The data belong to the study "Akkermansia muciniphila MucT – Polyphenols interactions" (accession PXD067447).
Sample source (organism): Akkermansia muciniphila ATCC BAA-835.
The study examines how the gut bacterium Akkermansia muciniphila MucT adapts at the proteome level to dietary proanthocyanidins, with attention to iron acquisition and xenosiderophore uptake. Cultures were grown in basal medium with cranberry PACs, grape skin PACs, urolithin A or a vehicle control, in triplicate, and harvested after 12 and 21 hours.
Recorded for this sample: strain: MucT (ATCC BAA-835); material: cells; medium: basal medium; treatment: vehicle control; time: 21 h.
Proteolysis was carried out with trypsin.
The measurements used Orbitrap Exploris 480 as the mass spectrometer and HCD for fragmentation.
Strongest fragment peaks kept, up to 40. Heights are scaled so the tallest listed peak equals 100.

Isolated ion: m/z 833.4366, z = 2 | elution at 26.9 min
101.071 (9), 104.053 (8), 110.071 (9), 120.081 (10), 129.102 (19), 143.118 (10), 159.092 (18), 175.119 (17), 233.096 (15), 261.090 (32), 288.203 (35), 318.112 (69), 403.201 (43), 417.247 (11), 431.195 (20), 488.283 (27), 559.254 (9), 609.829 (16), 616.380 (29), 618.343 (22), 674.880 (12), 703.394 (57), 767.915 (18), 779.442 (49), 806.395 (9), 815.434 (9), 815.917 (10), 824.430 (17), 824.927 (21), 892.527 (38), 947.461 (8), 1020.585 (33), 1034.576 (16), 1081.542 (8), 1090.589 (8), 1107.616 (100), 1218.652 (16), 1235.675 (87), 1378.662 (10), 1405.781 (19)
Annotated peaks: y1 +R (175.119), y2 +L (288.203), y3 +E (417.247), y4 +A (488.283), y5 +K (616.380), y6 +Y (779.442), y7 +L (892.527), y8 +Q (1020.585), y9 +S (1107.616), y10 +Q (1235.675), y10^2 (618.343), y11^2 +I (674.880), y12 +G (1405.781), y12^2 (703.394), y13^2 +E (767.915), b2 +ME (261.090), b3 +G (318.112), b4 +I (431.195), b5 +Q (559.254), b12 (1378.662), y9-NH3 (1090.589), y10-NH3 (1218.652), y10-NH3^2 (609.829), a2 (233.096), a4 (403.201), parent-H2O^2 (824.430), parent-NH3^2 (824.927), immonium Q (101.071), immonium M (104.053)
Suggested sequence: MEGIQSQLYKAELR 0.99
Mods: none | Elemental formula: C72H120N20O23S | Precursor mass error: +1.8 ppm | Share of listed intensity explained: 87% | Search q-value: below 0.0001 | Protein's organism: Akkermansia muciniphila | Order taken from the database: none